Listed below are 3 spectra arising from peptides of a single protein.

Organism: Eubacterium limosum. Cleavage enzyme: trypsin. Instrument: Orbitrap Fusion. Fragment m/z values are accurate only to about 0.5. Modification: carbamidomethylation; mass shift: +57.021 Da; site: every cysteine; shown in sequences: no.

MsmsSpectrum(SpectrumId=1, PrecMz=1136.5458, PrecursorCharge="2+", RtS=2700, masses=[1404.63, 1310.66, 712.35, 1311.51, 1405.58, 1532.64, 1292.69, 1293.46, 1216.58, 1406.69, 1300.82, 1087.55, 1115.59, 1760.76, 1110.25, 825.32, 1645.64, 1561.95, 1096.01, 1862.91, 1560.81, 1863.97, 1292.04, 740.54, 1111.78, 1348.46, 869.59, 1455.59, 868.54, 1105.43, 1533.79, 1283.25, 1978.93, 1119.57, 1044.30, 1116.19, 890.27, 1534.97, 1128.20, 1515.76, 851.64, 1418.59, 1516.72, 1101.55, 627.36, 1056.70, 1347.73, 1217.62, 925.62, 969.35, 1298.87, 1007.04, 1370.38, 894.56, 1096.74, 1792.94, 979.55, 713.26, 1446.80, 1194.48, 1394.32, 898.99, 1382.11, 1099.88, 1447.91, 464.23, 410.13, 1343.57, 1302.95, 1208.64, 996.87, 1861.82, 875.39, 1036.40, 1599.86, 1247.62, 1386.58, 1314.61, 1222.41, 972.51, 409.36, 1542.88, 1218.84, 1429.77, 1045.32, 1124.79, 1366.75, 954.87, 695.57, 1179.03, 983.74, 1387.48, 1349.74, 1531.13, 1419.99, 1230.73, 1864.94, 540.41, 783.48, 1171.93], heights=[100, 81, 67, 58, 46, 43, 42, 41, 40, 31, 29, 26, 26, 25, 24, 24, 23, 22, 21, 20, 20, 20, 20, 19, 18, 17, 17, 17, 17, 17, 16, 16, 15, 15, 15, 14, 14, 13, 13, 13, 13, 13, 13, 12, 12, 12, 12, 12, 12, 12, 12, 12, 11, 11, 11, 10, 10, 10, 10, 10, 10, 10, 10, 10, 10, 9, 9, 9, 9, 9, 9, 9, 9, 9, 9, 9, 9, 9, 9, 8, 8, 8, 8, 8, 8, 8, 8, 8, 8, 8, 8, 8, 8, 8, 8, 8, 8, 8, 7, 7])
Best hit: LAILTDIQGMEDFLGDMDFK 99%
Annotation:
y3	409.36
y4	540.41
b6	627.36
y6	712.35
y6 M+1	713.26
b7	740.54
y7	825.32
b8	868.54
b9	925.62
y8	972.51
b10	1056.70
y9	1087.55
y10	1216.58
y10 M+1	1217.62
b12	1300.82
y11	1347.73
y12-H2O	1386.58
y12-H2O M+1	1387.48
y12	1404.63
y12 M+1	1405.58
b13-H2O	1429.77
y13	1532.64
y13 M+1	1533.79
b14-H2O	1542.88
b14	1560.81
b14 M+1	1561.95
b15-H2O	1599.86
y14	1645.64
y15	1760.76
y16	1861.82
b18	1978.93

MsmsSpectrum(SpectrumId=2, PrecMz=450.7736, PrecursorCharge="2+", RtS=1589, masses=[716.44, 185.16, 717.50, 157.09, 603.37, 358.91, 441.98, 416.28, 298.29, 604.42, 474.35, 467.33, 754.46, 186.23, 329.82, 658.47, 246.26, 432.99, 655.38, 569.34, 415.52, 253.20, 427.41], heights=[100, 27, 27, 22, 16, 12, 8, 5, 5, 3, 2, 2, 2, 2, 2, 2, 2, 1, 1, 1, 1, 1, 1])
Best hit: AIIEDIVK 99%
Annotation:
a2	157.09
b2	185.16
y2	246.26
b3	298.29
y6++	358.91
precursor-H2O++	441.98
y4	474.35
y5	603.37
y5 M+1	604.42
b6	655.38
y6	716.44
y6 M+1	717.50
b7	754.46

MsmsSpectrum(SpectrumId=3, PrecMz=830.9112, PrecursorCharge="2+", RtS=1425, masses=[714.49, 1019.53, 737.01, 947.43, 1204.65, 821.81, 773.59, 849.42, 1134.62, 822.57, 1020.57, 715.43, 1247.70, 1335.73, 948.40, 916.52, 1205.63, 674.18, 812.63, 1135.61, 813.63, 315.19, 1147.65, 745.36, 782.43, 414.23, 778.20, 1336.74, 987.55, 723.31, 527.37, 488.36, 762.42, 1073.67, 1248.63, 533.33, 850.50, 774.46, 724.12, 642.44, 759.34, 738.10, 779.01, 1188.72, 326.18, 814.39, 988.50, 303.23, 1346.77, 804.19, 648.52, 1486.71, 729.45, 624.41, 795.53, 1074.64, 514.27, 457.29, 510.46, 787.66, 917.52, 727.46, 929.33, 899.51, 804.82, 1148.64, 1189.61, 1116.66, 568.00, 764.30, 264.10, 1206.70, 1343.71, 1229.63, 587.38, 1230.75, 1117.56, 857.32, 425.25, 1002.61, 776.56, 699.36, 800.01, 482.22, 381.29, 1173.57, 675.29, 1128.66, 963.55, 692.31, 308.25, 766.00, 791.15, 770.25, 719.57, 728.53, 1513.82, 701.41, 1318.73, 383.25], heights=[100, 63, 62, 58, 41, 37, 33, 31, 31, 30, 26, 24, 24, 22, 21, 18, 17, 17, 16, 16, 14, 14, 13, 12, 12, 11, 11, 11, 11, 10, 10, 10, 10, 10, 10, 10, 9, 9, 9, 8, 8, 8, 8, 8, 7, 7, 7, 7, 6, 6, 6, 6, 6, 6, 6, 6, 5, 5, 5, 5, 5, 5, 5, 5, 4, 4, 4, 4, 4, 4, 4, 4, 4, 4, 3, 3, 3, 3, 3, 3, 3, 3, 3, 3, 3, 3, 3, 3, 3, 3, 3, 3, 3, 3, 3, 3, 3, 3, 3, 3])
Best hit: DAQVLDGLSNDTEKR 99%
Annotation:
y2	303.23
b3	315.19
b4	414.23
y7++	425.25
b5	527.37
y4	533.33
b6	642.44
y5	648.52
y12++	674.18
b7	699.36
y6-NH3	745.36
y6	762.42
y14++	773.59
b8-NH3	795.53
precursor-H2O++	821.81
y7	849.42
y7 M+1	850.50
b9	899.51
y9-NH3	1002.61
y9	1019.53
y9 M+1	1020.57
y10-H2O	1116.66
b11	1128.66
y10	1134.62
y10 M+1	1135.61
y11	1247.70
y11 M+1	1248.63
y12	1346.77
b14	1486.71

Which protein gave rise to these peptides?
Polyribonucleotide nucleotidyltransferase (pnp, A0AAC9QWQ6).

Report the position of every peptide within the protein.
DAQVLDGLSNDTEKR (357-371), LAILTDIQGMEDFLGDMDFK (471-490), AIIEDIVK (606-613).

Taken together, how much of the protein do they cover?
That is 43 of 692 residues, so 6%.